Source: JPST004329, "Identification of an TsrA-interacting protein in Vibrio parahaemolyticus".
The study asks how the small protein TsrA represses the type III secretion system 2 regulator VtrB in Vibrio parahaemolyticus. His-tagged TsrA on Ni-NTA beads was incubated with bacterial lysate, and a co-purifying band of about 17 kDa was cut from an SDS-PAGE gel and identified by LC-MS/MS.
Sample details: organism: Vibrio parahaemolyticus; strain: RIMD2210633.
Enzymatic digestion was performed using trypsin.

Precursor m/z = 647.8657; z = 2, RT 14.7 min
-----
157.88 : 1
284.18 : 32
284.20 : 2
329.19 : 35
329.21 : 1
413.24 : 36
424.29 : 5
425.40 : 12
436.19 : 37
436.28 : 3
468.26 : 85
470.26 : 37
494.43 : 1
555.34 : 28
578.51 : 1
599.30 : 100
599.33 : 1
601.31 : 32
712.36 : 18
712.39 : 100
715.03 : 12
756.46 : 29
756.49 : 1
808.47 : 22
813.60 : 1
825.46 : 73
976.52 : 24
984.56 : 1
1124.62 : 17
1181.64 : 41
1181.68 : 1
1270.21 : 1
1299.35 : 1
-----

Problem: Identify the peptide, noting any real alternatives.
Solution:
1. LGADLIIMPSHK - secure, 99%

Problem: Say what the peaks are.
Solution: 284.18 is y2; 468.26 is y4; 599.30 is y5; 712.39 is y6; 825.46 is y7; 413.24 is y7^2+; 1124.62 is y10; 1181.64 is y11; 470.26 is b5

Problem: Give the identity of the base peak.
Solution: You are looking at y5 at m/z 599.30, which corresponds to the last 5 residues (MPSHK), charge 1+.

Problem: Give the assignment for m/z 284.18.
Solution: mz=284.18; ion=y2; description=the last 2 residues (HK), charge 1+